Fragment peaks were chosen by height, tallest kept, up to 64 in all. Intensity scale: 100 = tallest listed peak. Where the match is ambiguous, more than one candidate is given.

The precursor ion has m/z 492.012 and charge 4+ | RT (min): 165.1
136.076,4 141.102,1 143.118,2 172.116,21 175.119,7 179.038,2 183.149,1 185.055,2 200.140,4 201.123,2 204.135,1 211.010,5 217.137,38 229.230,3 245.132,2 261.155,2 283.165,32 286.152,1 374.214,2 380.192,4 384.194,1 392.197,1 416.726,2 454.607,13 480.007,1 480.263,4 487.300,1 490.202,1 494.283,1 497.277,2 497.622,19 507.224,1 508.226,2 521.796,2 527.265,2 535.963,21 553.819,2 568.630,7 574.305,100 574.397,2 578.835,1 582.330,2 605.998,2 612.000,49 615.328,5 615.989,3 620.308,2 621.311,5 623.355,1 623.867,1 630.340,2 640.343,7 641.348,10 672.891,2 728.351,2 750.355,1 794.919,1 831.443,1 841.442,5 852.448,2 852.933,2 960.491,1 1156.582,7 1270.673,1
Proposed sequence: MIDDEVRILISDAYRR 0.99
Modifications: none
Molecular formula: C84H141N25O27S
Monoisotopic mass: 1964.0149 Da
Cleavages seen: 11 of 15
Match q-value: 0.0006
Source protein: Mitochondrial inner membrane m-AAA protease component AFG3L2 (Afg3l2, Q8JZQ2)
Protein positions: 695-710
Species: Mus musculus
Measured neutral mass: 1964.019 Da
Order not shown by the fragments: V6-R7, S11-D12, Y14-R15
What each peak is: [(136.076, "Imm-Y"), (175.119, "y1"), (201.123, "IS internal"), (217.137, "a2"), (245.132, "b2"), (283.165, "y4 2+"), (384.194, "y6 2+"), (454.607, "y11 3+"), (494.283, "y3"), (497.277, "y8 2+"), (497.622, "y12 3+"), (535.963, "y13 3+"), (553.819, "y9 2+"), (574.305, "y14 3+"), (612.000, "y15 3+"), (623.355, "y10-NH3 2+"), (672.891, "y11-NH3 2+"), (750.355, "y6-NH3"), (794.919, "y13-NH3 2+"), (852.448, "y14-NH3 2+")]

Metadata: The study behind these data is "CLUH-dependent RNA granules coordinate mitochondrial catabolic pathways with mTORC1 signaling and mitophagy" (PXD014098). Sample from Mus musculus. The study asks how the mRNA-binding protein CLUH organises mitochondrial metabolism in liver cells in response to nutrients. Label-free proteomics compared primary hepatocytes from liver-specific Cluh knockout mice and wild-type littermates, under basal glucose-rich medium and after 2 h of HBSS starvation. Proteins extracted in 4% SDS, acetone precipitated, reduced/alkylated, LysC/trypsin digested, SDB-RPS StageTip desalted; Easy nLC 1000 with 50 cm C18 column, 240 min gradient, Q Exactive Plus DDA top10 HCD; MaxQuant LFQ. Conditions of this sample: material: primary hepatocytes; genotype: liver-specific Cluh knockout. The digesting enzyme was trypsin. Peptides were fragmented with HCD.